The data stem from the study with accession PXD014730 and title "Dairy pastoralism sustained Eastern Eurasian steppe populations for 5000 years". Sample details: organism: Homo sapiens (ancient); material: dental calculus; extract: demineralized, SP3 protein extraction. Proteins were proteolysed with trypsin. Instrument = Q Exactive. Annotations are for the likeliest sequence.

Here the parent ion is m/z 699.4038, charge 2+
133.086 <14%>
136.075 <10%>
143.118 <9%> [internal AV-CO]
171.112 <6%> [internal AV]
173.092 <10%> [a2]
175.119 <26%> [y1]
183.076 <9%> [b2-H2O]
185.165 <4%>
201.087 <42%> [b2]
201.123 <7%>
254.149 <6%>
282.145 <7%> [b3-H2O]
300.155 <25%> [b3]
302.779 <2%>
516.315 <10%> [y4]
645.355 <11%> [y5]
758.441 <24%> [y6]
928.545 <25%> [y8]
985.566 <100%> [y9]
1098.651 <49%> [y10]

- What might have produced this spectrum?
  EAVLGGLLEVIER
Confidence: 99%

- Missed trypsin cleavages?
  Count: 0.

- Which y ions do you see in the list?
  y1, y4, y5, y6, y8, y9 and y10.

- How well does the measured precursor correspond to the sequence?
  With a calculated m/z of 699.4036, the error comes to +0.3 ppm.

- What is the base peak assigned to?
  m/z 985.566: y9, the last 9 residues (GGLLEVIER), charge 1+.